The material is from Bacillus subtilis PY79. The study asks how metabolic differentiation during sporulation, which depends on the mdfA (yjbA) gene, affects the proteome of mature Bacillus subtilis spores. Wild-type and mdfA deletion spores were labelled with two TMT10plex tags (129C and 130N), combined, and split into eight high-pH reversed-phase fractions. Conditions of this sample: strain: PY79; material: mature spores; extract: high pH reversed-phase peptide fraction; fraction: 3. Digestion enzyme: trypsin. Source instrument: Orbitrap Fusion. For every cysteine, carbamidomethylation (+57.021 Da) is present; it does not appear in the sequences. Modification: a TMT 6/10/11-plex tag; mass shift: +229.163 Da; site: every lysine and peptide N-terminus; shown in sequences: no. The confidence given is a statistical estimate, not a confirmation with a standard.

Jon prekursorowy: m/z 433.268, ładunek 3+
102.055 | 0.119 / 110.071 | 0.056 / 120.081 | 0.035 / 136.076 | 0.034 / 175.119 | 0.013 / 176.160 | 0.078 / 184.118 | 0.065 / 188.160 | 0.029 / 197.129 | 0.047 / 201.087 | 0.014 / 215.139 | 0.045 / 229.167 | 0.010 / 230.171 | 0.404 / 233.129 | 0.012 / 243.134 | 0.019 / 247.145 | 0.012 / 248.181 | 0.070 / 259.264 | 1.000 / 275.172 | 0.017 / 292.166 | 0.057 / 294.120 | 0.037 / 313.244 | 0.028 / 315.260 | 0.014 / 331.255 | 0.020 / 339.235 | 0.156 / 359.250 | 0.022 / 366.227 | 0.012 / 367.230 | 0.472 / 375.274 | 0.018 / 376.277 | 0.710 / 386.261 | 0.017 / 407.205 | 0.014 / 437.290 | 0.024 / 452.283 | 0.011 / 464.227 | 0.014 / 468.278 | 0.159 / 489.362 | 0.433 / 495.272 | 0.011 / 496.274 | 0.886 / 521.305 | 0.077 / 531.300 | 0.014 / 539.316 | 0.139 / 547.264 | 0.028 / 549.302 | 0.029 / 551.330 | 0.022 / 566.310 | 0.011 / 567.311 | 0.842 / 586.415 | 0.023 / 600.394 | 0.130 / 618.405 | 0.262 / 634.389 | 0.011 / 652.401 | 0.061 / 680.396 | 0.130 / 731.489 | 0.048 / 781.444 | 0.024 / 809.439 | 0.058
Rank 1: HEALELK
Estimated confidence: 65%
Not ruled out: HELAELK (5%)
Interpreted peaks for the first candidate: 102.055: immonium E, 110.071: immonium H, 184.118: b1++, 201.087: internal-EA, 215.139: internal-LE-CO, 230.171: cleaved tag, 243.134: internal-LE, 339.235: a1, 359.250: y1-NH3, 367.230: b1, 376.277: y1, 468.278: a2, 489.362: y2, 496.274: b2, 539.316: a3, 549.302: b3-H2O, 567.311: b3, 600.394: y3-H2O, 618.405: y3, 652.401: a4, 680.396: b4, 731.489: y4, 781.444: a5, 809.439: b5